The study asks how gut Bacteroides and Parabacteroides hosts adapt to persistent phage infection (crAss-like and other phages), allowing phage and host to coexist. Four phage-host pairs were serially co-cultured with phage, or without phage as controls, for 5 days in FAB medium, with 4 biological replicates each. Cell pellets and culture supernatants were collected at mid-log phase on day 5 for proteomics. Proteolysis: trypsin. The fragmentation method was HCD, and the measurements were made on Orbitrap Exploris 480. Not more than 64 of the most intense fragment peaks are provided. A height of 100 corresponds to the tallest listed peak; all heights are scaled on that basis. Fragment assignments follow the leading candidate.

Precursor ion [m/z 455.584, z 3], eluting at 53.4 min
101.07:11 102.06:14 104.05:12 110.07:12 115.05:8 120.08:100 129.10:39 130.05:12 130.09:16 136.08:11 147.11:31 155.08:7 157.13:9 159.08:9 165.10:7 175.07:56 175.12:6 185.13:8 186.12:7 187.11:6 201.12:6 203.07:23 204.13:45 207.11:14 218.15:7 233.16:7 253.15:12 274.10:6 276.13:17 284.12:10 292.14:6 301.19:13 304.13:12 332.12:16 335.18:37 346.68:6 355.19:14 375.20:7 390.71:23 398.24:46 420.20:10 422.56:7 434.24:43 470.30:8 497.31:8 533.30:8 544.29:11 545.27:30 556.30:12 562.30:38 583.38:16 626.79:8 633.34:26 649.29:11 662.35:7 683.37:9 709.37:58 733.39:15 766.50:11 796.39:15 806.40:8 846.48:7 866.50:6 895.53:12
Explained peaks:
y1 +K: 147.11
y2 +A: 218.15
y5 +MAL: 533.30
y6 +E: 662.35
y7 +A: 733.39
y8 +I: 846.48
y10^2+ +HQ: 556.30
y12^2+ +PG: 633.34
y12^3+: 422.56
y1-H2O: 129.10
y1-NH3: 130.09
y2-NH3: 201.12
Q immonium: 101.07
E immonium: 102.06
M immonium: 104.05
H immonium: 110.07
Best hit: VPGHQIAEMALAK
Certainty: probable, 90%
Mods: none
Bonds covered: 8 of 12
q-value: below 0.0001
Likely interfering peptide: DSFQVMGK (2+, m/z 456.22): b2 203.07, y2 204.13, y3 335.18, y4 434.24, y5 562.30, y6 709.37